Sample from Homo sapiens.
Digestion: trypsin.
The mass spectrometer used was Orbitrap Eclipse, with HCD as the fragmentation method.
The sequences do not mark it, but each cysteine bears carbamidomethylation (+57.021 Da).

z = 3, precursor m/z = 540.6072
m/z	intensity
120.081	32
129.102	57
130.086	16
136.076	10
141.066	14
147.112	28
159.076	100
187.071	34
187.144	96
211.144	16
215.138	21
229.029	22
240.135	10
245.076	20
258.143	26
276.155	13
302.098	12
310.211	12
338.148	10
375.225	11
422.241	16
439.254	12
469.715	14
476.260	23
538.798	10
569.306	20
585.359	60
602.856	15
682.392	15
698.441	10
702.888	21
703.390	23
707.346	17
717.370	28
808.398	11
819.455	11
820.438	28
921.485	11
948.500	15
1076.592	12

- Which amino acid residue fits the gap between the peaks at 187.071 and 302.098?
  A residue mass of 115.027, that of aspartate (D), matches the observed gap of 115.027.

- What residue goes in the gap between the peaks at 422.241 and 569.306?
  The separation is 147.065, consistent with phenylalanine (F) at residue mass 147.068.

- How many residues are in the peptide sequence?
  The peptide is 13 residues long.

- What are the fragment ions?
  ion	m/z
y1 +K	147.112
y3 +FQ	422.241
y4 +F	569.306
y5 +L	682.392
y6 +H	819.455
y7 +E	948.500
y8 +K	1076.592
y8++	538.798
y11++ +DEI	717.370
b2 +DA	187.071
b3 +D	302.098
b8++	469.715
y1-H2O	129.102
y1-NH3	130.086
y2-NH3	258.143
a2	159.076
internal DE	245.076
immonium F	120.081

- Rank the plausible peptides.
  DADEIKEHLFFQK [0.99]
Probable second peptide in the scan: TLAEHQQLIPLVEK (3+), giving b2 215.138, y2 276.155, y3 375.225, y5 585.359, y6 698.441, b7 808.398, b8 921.485